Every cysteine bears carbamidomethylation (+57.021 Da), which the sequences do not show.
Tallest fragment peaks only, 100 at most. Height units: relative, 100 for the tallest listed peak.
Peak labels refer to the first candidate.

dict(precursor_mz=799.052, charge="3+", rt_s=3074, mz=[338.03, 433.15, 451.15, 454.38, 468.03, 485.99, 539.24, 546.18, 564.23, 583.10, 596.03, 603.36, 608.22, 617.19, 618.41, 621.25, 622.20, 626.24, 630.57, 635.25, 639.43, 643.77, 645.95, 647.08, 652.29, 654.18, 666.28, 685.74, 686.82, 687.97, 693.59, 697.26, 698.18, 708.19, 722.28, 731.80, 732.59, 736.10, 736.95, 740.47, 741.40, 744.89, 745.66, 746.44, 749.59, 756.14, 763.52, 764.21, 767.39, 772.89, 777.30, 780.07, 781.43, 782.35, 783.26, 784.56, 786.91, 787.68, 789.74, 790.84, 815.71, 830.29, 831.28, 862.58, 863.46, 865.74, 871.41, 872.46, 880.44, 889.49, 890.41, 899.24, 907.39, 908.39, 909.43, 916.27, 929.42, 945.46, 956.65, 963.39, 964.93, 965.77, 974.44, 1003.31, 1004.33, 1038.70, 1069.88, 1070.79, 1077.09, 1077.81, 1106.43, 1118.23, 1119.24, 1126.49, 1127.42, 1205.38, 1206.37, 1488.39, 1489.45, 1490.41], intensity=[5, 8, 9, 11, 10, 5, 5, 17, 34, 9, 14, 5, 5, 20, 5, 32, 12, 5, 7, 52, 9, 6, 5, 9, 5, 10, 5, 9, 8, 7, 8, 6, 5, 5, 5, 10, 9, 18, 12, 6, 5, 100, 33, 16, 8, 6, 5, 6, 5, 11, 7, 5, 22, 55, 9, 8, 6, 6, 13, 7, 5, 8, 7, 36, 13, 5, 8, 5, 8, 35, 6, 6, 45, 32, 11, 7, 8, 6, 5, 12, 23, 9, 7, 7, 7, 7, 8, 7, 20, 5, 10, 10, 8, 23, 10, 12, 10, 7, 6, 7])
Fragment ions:
451.15 → y4-NH3
454.38 → b9²⁺
468.03 → y4
583.10 → y5
596.03 → b12²⁺
603.36 → y11²⁺
639.43 → b13²⁺
654.18 → y6
666.28 → b7
740.47 → b15²⁺
744.89 → y14²⁺
862.58 → b17-H2O²⁺
871.41 → b17²⁺
889.49 → b9-H2O
890.41 → b9-H2O M+1
907.39 → b9 or b18²⁺
916.27 → y8
929.42 → y17²⁺
964.93 → y18²⁺ or b19²⁺
1003.31 → y9
1118.23 → y10
1119.24 → y10 M+1
1205.38 → y11
1206.37 → y11 M+1
Hits:
1. GKAPIAQQLPGESDSDFADFSSK (99%)
Theoretical neutral mass: 2394.1339 Da

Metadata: Protein cleavage by trypsin. MS2 fragmentation method: CID. Expect fragment mass errors of up to 0.5 m/z.